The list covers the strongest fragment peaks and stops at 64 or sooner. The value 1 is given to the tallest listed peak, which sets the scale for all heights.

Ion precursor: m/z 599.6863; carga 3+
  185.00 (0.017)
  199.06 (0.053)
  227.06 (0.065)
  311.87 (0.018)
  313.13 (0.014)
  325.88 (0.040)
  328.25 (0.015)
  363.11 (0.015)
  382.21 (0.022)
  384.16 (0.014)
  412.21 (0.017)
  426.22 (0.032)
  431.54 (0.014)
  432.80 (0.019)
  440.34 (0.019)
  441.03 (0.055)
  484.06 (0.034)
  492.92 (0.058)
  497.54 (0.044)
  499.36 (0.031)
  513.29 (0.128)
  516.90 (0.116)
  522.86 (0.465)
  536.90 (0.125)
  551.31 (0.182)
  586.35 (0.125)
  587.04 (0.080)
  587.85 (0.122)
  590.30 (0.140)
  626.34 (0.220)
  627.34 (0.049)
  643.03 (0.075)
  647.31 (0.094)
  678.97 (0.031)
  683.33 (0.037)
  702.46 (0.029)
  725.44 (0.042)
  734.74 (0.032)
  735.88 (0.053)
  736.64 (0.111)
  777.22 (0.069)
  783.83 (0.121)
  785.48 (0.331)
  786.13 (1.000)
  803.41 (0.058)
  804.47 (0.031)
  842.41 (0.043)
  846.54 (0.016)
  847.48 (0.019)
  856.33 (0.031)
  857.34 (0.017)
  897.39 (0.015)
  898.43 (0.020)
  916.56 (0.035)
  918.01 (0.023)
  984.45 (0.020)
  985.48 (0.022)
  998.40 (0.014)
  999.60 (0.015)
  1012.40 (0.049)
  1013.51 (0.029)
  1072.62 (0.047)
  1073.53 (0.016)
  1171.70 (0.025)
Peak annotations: y4 426.22; y5 513.29; y6 626.34; y7 725.44; y12^2+ 678.97; y13^2+ 736.64; y14^2+ 786.13; y15^2+ 842.41; b2 227.06; b4 441.03; b6 683.33; b9 1072.62; b9^2+ 536.90; b10 1171.70; b10^2+ 586.35; b11^2+ 643.03; a2 199.06; y6 M+1 627.34; b9 M+1 1073.53
Proposed sequence: IIVDELK[+4.0251]QEVISTSSK[+4.0251]
Match probability: 99%
Chemical formula: C78H129[2H]8N19O28
Precursor error: -0.7 ppm
Bond coverage: 9 of 15

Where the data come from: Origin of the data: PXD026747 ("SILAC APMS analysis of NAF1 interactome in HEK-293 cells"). Material from Homo sapiens was analysed. Sample details: strain: Flp-In T-REx 293; material: cells; time: 3 h induction. Proteins were digested with trypsin. These spectra were measured on LTQ Orbitrap Elite. Fragment m/z values are accurate only to about 0.5.